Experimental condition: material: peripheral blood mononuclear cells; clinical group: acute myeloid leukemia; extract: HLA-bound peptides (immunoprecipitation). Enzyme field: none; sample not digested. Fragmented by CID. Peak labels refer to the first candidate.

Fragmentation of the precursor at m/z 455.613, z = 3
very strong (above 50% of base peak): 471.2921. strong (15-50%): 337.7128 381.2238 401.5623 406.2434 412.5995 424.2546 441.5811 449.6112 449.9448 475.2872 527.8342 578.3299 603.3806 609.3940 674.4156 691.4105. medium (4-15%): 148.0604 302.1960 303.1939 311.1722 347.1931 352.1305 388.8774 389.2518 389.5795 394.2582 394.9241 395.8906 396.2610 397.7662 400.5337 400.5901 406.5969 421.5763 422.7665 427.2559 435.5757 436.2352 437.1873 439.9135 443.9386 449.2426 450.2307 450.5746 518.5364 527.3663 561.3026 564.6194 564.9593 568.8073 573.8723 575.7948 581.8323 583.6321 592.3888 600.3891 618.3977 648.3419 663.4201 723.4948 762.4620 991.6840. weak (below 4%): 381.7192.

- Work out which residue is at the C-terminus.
  Glutamate, written E.

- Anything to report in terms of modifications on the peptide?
  Yes, namely cyclisation to pyroglutamate on the N-terminus.

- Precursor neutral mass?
  Subtract 1.00728 from the m/z and multiply the result by 3: 1363.817 Da.

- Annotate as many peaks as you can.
  * 148.0604 = y1
* 347.1931 = y3
* 475.2872 = y4
* 603.3806 = y5
* 302.1960 = y5²⁺
* 674.4156 = y6
* 337.7128 = y6²⁺
* 394.2582 = y7²⁺
* 422.7665 = y8²⁺
* 471.2921 = y9²⁺
* 527.8342 = y10²⁺
* 394.9241 = y11³⁺
* 311.1722 = b3
* 424.2546 = b4
* 578.3299 = b6
* 691.4105 = b7
* 762.4620 = b8
* 573.8723 = b11²⁺
* 609.3940 = b12²⁺
* 618.3977 = y12-H2O²⁺
* 406.2434 = b4-H2O
* 561.3026 = b6-NH3
* 600.3891 = b12-H2O²⁺
* 396.2610 = a4
* 663.4201 = a7
* 449.6112 = parent-H2O³⁺
* 449.9448 = parent-NH3³⁺

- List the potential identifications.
  (pyro)-QAKLPGIAKKKAE
Match probability: 99%